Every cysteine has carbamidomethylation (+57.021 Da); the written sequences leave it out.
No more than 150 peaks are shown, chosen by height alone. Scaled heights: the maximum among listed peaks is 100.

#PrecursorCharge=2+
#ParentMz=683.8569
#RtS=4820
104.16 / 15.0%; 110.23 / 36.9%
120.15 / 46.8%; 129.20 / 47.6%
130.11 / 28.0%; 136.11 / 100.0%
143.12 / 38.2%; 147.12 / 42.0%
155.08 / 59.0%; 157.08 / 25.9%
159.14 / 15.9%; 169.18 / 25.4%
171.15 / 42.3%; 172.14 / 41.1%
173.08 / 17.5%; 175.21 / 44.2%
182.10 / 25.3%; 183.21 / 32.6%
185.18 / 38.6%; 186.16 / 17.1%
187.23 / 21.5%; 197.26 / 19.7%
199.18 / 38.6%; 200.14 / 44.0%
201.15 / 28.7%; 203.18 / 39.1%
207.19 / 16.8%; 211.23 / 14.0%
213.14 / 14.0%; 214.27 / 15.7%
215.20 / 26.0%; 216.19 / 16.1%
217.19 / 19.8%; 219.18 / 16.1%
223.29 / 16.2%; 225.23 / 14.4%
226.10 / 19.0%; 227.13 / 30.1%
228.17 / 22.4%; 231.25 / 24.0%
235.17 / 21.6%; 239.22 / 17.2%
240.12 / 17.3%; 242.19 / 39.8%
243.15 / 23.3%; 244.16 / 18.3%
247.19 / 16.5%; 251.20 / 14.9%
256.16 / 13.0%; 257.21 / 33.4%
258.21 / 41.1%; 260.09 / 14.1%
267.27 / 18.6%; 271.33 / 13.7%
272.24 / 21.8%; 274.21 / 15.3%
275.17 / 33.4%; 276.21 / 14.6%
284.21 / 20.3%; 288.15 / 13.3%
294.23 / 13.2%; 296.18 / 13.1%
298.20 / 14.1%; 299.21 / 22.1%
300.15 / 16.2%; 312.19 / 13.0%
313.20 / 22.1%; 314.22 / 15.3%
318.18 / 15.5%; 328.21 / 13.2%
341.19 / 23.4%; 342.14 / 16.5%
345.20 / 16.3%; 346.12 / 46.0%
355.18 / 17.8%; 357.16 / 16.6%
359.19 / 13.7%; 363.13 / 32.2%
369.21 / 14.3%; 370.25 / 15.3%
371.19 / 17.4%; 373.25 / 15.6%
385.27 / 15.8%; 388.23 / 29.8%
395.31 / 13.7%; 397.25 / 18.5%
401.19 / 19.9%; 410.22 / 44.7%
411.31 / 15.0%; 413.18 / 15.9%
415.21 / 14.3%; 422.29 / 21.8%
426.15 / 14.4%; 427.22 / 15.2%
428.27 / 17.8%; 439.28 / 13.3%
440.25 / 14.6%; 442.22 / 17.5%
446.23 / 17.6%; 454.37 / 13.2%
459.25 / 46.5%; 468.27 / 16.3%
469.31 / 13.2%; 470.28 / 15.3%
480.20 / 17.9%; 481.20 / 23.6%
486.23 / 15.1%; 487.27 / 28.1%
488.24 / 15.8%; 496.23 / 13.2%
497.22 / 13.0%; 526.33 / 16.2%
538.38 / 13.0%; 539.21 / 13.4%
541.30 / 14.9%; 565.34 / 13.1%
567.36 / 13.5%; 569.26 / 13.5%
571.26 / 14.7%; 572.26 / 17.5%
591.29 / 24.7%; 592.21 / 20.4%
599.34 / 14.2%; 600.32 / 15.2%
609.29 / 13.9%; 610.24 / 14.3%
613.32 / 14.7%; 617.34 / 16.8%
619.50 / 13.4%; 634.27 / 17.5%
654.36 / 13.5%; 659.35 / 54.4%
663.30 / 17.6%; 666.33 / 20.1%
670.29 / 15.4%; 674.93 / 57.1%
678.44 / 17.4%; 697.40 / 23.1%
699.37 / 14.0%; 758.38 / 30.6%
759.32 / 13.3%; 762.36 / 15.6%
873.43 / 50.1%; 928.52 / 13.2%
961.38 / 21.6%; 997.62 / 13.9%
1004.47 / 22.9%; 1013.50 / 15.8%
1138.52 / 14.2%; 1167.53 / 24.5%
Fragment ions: 147.12 y_1, 275.17 y_2, 388.23 y_3, 459.25 y_4, 572.26 y_5, 659.35 y_6, 758.38 y_7, 873.43 y_8, 1004.47 y_9, 1167.53 y_10, 200.14 b_2, 363.13 b_3, 609.29 b_5, 257.21 y_2-H2O, 370.25 y_3-H2O, 442.22 y_4-NH3, 182.10 b_2-H2O, 345.20 b_3-H2O, 346.12 b_3-NH3, 591.29 b_5-H2O, 961.38 b_9-H2O, 674.93 prec-H2O(2+), 136.11 immonium Y, 759.32 y_7 iso1
Proposed sequence: QAYMDVSIALQK, 99%
Elemental formula: C60H99N15O19S
Matched intensity: 24%
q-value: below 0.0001
Precursor neutral mass: 1365.699 Da
Stretches of unproven order: Q1-A2

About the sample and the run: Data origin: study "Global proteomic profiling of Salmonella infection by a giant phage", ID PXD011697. This one is from Salmonella phage SPN3US. Experimental condition: material: cells; medium: M9CA medium with glucose. The sample was digested using trypsin. Measured on Orbitrap Fusion Lumos. Expect fragment mass errors of up to 0.5 m/z.